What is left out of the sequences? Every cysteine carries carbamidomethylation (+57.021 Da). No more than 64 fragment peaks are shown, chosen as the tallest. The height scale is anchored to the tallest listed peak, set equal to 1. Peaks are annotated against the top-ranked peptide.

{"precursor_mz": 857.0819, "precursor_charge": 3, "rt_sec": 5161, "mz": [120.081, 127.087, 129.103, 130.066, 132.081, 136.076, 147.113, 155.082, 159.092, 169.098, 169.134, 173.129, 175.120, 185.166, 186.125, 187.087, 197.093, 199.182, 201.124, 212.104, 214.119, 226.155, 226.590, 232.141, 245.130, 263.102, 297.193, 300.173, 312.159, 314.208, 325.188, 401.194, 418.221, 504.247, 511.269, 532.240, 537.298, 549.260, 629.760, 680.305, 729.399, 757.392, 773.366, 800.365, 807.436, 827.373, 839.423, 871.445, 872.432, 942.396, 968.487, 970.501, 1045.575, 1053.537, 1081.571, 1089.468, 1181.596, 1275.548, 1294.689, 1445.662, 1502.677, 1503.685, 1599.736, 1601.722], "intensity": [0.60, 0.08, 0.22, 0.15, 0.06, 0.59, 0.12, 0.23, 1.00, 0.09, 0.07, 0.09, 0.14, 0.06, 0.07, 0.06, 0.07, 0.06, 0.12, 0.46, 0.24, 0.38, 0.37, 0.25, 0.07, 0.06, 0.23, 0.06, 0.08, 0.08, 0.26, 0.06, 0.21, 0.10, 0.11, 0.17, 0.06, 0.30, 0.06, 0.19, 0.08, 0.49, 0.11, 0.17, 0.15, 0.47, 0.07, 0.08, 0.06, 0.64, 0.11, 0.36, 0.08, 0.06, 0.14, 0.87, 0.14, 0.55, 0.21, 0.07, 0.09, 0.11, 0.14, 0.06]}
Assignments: y1 +R at 175.120; y2 +G at 232.141; y3 +W at 418.221; y4 +M at 549.260; y5 +M at 680.305; y6 +F at 827.373; y7 +D at 942.396; y8 +F at 1089.468; y9 +W at 1275.548; y11 +GL at 1445.662; y12 +G at 1502.677; y13 +P at 1599.736; y13 2+ at 800.365; b2 +VN at 214.119; b8 at 807.436; b9 +Y at 970.501; b12 +PGG at 1181.596; b13 +L at 1294.689; y3-NH3 at 401.194; y4-NH3 at 532.240; y9-NH3 2+ at 629.760; b2-NH3 at 197.093; a2 at 186.125; int PG-CO at 127.087; int PG at 155.082; int NP at 212.104; int PK at 226.155; int FD at 263.102; int LW at 300.173; int PDV at 312.159; int PGGL at 325.188; int PGGLW at 511.269; imm(F) at 120.081; imm(Y) at 136.076; imm(W) at 159.092; y12 isotope at 1503.685
Top hit: VNPKPDVGYPGGLWFDFMMWGR
Confidence: almost certain, 99%
Precursor mass error: +6.1 ppm | Intensity explained: 74% | Bonds covered: 15 of 21 | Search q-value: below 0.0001 | Stretches of unproven order: V1-N2, P3-G8

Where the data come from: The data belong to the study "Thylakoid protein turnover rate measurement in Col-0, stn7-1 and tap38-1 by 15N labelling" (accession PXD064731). The sample was prepared from Arabidopsis thaliana. Proteolytic enzyme: trypsin. Spectra were acquired by HCD fragmentation; the instrument was Orbitrap Exploris 240.